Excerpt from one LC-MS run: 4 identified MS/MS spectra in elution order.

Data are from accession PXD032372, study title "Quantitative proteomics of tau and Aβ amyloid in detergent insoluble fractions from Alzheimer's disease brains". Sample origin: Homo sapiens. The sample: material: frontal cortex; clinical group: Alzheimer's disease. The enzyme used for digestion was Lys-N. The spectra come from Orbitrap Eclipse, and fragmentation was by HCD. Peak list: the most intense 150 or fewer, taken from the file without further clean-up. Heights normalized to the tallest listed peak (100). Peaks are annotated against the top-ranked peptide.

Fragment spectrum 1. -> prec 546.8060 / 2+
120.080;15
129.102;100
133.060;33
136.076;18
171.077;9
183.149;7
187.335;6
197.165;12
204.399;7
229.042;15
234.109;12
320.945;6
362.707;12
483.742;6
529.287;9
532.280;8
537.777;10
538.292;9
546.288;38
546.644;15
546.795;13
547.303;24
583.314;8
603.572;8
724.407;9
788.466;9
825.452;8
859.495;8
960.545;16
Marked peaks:
120.080 imm. F
133.060 y1
234.109 y2
538.292 parent-NH3^2+
788.466 b7
859.495 b8
960.545 b9
Best hit: KGVKFIDATN (strong, 90%)
From protein: Ankyrin repeat and sterile alpha motif domain-containing protein 1B (ANKS1B, Q7Z6G8)
Protein's organism: Homo sapiens
Measured neutral mass: 1091.597 Da

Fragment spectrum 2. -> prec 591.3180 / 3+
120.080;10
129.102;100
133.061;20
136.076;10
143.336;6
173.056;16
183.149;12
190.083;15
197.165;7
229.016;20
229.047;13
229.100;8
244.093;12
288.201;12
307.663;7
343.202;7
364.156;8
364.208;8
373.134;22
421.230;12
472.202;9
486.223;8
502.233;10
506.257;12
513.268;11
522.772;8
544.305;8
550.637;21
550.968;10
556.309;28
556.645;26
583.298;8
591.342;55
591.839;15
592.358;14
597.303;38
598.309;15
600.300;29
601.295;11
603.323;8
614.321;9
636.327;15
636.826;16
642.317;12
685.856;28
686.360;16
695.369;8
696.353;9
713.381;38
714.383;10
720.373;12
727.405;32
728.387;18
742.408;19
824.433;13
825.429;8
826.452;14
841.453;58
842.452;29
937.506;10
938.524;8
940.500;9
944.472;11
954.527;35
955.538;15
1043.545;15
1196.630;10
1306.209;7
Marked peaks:
133.061 y1
173.056 y2-NH3
190.083 y2
513.268 b9-H2O^2+
636.327 b11^2+
636.826 b11^2+ iso1
685.856 b12^2+
686.360 b12^2+ iso1
742.408 b13^2+
944.472 b8
1043.545 b9
Best hit: KRVKDSDDVPMVLVGN (strong, 90%)
Measured neutral mass: 1770.932 Da

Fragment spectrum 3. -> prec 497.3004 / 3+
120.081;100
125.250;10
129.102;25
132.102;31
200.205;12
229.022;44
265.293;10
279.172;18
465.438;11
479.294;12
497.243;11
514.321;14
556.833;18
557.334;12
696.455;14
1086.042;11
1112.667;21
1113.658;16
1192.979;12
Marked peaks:
120.081 imm. F
132.102 y1
279.172 y2
556.833 b10^2+
557.334 b10^2+ iso1
696.455 b6
1112.667 b10
Best hit: KVRLAQPYVGVFL (strong, 90%)
From protein: Lon protease homolog, mitochondrial (LONP1, P36776)
Protein's organism: Homo sapiens
Measured neutral mass: 1488.879 Da

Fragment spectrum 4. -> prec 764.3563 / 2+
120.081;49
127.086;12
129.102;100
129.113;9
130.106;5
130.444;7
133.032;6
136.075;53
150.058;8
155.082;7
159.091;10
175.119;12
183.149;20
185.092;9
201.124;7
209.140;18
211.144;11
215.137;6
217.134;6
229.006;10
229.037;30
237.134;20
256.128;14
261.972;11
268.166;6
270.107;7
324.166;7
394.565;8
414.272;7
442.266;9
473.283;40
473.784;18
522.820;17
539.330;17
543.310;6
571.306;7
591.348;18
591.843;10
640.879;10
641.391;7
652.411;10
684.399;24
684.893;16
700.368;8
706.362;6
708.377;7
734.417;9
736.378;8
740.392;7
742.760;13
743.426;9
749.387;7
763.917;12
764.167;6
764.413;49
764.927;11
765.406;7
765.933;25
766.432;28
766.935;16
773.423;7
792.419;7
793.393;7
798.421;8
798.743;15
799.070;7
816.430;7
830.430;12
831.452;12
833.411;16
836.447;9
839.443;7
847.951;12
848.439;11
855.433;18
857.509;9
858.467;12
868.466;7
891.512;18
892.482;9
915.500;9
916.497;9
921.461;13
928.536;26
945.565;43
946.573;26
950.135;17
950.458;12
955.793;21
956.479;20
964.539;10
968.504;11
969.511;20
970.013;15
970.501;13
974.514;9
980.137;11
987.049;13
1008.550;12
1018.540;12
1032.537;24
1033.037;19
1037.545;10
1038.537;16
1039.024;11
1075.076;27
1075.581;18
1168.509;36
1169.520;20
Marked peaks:
120.081 imm. F
136.075 imm. Y
150.058 y1
211.144 b2-NH3
414.272 a4
442.266 b4
543.310 a5
571.306 b5
700.368 b6-H2O
833.411 b7
1168.509 b10
1169.520 b10 iso1
Best hit: KVDVEFDYDGPLM (strong, 90%)
From protein: 4-aminobutyrate aminotransferase, mitochondrial (ABAT, P80404)
Protein's organism: Homo sapiens
Measured neutral mass: 1526.698 Da